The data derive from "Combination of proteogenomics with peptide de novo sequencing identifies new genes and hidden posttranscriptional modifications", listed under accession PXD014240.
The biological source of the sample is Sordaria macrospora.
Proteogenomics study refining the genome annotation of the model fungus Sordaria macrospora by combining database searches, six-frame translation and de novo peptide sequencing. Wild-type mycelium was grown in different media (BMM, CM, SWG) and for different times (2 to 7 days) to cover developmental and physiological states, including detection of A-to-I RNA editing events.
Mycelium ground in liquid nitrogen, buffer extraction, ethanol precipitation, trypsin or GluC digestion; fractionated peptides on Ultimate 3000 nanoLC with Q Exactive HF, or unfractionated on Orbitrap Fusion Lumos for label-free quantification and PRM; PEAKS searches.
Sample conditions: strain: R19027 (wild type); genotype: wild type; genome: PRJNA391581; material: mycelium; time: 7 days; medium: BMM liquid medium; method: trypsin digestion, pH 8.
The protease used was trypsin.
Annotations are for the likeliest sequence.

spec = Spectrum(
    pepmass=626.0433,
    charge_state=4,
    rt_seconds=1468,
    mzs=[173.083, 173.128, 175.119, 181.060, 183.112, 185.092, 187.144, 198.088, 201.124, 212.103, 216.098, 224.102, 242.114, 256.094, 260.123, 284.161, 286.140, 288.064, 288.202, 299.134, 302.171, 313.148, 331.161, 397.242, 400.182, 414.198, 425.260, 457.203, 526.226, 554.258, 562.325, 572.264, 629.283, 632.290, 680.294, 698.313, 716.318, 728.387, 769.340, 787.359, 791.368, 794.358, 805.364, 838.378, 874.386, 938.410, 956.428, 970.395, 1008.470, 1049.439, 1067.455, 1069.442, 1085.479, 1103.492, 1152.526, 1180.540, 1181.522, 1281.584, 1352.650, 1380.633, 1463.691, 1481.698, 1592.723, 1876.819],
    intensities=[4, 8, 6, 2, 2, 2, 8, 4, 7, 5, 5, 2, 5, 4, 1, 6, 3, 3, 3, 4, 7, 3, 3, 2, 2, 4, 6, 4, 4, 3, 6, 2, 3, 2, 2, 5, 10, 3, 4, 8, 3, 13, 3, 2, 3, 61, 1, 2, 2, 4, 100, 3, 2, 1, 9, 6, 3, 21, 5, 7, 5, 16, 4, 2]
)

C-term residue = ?
Arginine, R.

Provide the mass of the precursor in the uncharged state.
In daltons, 2500.144, from (m/z − 1.00728) × 4.

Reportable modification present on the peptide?
Yes, this peptide has glutathionylation on C18.

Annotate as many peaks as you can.
175.119 [y1+]; 288.202 [y2+]; 425.260 [y3+]; 562.325 [y4+]; 970.395 [y5+]; 1067.455 [y6+]; 1180.540 [y7+]; 1281.584 [y8+]; 1380.633 [y9+]; 1481.698 [y10+]; 956.428 [y15++]; 331.161 [b4+]; 805.364 [b10+]; 632.290 [y8-H2O++]; 1463.691 [y10-H2O+]; 1592.723 [y11-NH3+]; 212.103 [b3-H2O+]; 313.148 [b4-H2O+]; 414.198 [b5-H2O+]; 572.264 [b7-H2O+]; 629.283 [b8-H2O+]; 716.318 [b9-H2O+]; 787.359 [b10-H2O+]; 874.386 [b11-H2O+]; 1103.492 [b13-H2O+]; 173.128 [TV-CO internal]; 183.112 [TV-H2O internal]; 198.088 [SQ-H2O internal]; 201.124 [TV internal]; 216.098 [SQ internal]; 242.114 [TGT-H2O internal]; 260.123 [TGT internal]; 284.161 [TVT-H2O internal]; 302.171 [TVT internal]

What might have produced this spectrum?
ATGTTGTGSASQTVTIPC[Glutathione]HHIR
Assignment confidence: 90%

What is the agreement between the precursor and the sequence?
The deviation from the calculated m/z of 626.0431 is +0.2 ppm.